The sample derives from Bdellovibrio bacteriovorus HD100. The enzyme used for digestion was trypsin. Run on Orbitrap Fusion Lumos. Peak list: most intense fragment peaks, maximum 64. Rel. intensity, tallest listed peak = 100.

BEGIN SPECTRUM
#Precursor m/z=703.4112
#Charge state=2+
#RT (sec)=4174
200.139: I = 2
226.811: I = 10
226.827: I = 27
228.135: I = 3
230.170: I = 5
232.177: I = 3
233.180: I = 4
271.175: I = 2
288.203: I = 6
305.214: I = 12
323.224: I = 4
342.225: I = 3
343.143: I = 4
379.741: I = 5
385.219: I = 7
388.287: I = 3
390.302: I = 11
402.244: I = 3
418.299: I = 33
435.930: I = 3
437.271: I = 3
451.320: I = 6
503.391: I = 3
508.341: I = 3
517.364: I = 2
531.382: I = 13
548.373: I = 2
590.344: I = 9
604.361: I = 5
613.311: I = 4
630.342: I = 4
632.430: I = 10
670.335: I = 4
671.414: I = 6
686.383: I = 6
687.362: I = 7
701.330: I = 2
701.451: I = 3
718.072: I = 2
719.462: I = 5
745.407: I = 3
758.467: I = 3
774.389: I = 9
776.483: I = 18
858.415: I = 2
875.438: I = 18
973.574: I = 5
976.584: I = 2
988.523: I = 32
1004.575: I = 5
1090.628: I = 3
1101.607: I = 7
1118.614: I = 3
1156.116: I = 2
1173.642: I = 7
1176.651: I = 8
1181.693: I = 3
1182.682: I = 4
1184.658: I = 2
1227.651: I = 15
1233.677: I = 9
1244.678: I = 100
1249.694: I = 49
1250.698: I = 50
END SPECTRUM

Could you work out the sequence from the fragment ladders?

A precursor at m/z 703.4112 with charge 2+ means a neutral mass of 1404.808 Da.

y series, read from the C-terminus, starting from water plus a proton (19.018):
y2 288.203: +269.185 = tentatively L/I + R, order unknown
y3 402.244: +114.041 = N
y5 630.342: +228.098 = tentatively D + L/I, or E + V, or M + P, or N + N, order unknown
y6 687.362: +57.020 = G
y7 774.389: +87.027 = S
y8 875.438: +101.049 = T
y9 988.523: +113.085 = L/I
How far from the last y ion to MH+? 417.29 = L/I with the terminal +304.21

In the b series, reading runs from the N-terminus and begins at a proton (1.007):
b1 418.299: +417.292 = L/I with the terminal +304.21
b2 531.382: +113.083 = L/I
b3 632.430: +101.048 = T
b4 719.462: +87.032 = S
b5 776.483: +57.021 = G
b7 1004.575: +228.092 = tentatively D + L/I, or E + V, or M + P, or N + N, order unknown
b8 1118.614: +114.039 = N
Mass difference, last b ion to MH+ minus H2O: 269.19 = tentatively L/I + R, order unknown

From these steps alone: [+304.2071]-LLTSG<gap 228.092>N<gap 269.185>. L stands for leucine or isoleucine, which have the same mass.

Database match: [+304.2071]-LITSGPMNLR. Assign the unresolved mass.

228.092: PM, 228.093 by calculation
269.185: LR, 269.185 by calculation
Its calculated mass is 1404.808 Da, and the precursor gives 1404.808.

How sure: 99%
Fragment matches: 271.18 is y2-NH3 | 288.20 is y2 | 305.21 is intact tag | 343.14 is PMN internal | 385.22 is y3-NH3 | 390.30 is a1 | 402.24 is y3 | 418.30 is b1 | 503.39 is a2 | 531.38 is b2 | 613.31 is y5-NH3 | 630.34 is y5 | 632.43 is b3 | 670.34 is y6-NH3 | 687.36 is y6 | 701.45 is b4-H2O | 719.46 is b4 | 758.47 is b5-H2O | 774.39 is y7 | 776.48 is b5 | 858.42 is y8-NH3 | 875.44 is y8 | 976.58 is a7 | 988.52 is y9 | 1004.58 is b7 | 1090.63 is a8 | 1118.61 is b8